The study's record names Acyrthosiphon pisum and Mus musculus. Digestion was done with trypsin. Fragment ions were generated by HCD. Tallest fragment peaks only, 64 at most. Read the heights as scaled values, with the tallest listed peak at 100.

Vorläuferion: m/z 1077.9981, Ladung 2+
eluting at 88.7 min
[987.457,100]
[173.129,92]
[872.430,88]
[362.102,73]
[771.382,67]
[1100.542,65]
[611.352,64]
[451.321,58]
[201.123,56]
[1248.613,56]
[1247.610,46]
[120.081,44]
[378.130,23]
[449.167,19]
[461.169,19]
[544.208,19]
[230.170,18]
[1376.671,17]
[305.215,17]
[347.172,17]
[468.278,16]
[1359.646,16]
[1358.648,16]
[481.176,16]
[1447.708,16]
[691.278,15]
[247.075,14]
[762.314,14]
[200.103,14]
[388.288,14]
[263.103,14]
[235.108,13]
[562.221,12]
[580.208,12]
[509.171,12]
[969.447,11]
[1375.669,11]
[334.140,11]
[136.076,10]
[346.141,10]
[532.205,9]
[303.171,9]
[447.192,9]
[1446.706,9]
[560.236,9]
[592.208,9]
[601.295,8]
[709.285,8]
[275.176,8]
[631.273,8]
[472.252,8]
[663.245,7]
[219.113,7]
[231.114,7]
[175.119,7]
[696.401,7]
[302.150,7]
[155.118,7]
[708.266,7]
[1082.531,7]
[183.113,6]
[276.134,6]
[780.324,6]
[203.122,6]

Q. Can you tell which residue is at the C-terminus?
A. Residue: lysine (K).

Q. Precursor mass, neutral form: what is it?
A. The m/z less the proton mass (1.00728), all multiplied by 2, is 2153.982 Da.

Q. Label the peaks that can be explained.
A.
  451.321 y1
  611.352 y2
  771.382 y3
  872.430 y4
  987.457 y5
  1100.542 y6
  1247.610 y7
  1375.669 y8
  1446.706 y9
  201.123 b2
  447.192 b4
  562.221 b5
  709.285 b6
  780.324 b7
  969.447 y5-18
  1082.531 y6-18
  1358.648 y8-17
  183.113 b2-18
  544.208 b5-18
  691.278 b6-18
  762.314 b7-18
  173.129 a2
  200.103 AQ internal
  219.113 FA internal
  235.108 DF-28 internal
  247.075 MD internal
  263.103 DF internal
  276.134 QF internal
  334.140 DFA internal
  346.141 VMD internal
  347.172 FAQ internal
  362.102 MDD internal
  378.130 DDF internal
  449.167 DDFA internal
  461.169 VMDD internal
  509.171 MDDF internal
  120.081 imm(F)
  305.215 cleaved tag
  1248.613 y7 isotope
  1359.646 y8-17 isotope
  1376.671 y8 isotope

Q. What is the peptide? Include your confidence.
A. TVMDDFAQFLDTC[Carbamidomethyl]C[Carbamidomethyl]K[TMTpro]
How sure: very strong, 99%